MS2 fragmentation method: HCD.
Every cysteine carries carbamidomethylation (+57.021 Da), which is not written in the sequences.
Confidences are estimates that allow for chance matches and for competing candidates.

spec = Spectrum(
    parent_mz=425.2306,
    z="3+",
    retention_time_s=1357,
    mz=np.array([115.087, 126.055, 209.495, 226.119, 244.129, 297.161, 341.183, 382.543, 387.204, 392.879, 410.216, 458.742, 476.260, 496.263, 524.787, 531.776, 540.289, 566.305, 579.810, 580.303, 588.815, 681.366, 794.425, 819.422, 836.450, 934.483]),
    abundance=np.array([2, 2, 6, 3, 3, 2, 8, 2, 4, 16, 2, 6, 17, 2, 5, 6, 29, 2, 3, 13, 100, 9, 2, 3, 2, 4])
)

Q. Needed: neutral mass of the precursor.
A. Computed: 1272.670 Da. Method: (m/z − 1.00728) × 3.

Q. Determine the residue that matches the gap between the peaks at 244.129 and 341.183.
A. The separation is 97.054, consistent with proline (P) at residue mass 97.053.

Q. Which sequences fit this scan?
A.
* PPQGGRPSRPPQ: 0.99

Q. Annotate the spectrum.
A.
m/z 226.119: y2-H2O
m/z 244.129: y2
m/z 297.161: b6(2+)
m/z 341.183: y3
m/z 392.879: y11(3+)
m/z 458.742: b9-NH3(2+)
m/z 476.260: y9(2+)
m/z 496.263: int PQGGR
m/z 531.776: y10-NH3(2+)
m/z 540.289: y10(2+)
m/z 566.305: y5-H2O
m/z 579.810: y11-H2O(2+)
m/z 580.303: y11-NH3(2+)
m/z 588.815: y11(2+)
m/z 681.366: y6
m/z 934.483: y9-NH3